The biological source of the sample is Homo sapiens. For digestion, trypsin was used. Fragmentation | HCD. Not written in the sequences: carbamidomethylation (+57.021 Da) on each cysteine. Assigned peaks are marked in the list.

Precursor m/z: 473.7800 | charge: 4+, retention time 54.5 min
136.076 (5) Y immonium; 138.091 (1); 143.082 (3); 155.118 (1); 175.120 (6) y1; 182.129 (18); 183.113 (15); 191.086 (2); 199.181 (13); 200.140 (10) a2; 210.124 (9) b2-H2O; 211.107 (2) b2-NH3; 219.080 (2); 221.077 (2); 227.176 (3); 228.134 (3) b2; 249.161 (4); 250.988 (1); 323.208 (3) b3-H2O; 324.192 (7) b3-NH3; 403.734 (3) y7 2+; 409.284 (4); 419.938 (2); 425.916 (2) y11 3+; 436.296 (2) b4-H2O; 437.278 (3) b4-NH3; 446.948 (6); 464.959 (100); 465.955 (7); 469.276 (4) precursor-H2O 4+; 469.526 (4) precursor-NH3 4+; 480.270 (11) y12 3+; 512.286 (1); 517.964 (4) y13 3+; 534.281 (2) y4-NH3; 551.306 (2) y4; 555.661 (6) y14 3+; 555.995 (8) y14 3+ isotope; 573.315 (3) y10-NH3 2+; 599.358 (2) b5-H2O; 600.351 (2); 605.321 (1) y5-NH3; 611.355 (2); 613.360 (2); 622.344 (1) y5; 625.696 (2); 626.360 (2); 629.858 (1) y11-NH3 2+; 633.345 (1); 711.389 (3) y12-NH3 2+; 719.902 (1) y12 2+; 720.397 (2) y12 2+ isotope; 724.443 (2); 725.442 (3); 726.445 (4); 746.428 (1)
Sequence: QVLIYLARELAAGYRR - near certain, 99%
Modifications: none
Elemental formula: C86H142N26O22
Monoisotopic mass: 1891.0792 Da
Mass error: +6.2 ppm
Explained intensity: 35%
Source protein: Carboxypeptidase D (CPD, O75976)
Protein positions: 147-162
Measured neutral mass: 1891.091 Da